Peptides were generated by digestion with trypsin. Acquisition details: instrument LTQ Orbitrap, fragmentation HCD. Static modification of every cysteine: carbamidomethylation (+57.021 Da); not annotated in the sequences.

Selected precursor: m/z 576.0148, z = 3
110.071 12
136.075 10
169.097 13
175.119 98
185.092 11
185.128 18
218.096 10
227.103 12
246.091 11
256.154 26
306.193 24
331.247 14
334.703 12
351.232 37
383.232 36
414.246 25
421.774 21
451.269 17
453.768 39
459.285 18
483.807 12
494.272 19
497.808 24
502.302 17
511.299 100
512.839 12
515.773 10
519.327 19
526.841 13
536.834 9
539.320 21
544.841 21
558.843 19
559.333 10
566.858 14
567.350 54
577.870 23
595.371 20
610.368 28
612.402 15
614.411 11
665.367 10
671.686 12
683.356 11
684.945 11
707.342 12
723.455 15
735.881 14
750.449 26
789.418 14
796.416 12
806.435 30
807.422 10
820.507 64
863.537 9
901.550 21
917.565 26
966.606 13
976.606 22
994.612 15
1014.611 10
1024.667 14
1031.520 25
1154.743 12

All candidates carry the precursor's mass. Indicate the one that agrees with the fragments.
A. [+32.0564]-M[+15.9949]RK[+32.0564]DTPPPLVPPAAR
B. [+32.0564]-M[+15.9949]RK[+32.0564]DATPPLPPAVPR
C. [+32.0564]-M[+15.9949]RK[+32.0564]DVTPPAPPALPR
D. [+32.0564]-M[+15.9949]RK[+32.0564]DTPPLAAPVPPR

A - [+32.0564]-M[+15.9949]RK[+32.0564]DTPPPLVPPAAR.

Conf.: probable, 90%
Peak annotations:
- y1 +R, 175.119
- y4 +PAA, 414.246
- y5 +P, 511.299
- y5++, 256.154
- y6 +V, 610.368
- y7 +L, 723.455
- y8 +P, 820.507
- y9 +P, 917.565
- y9++, 459.285
- y10 +P, 1014.611
- b4++, 306.193
- b7++ +TPP, 453.768
- b8++ +P, 502.302
- b9++ +L, 558.843
- y5-NH3, 494.272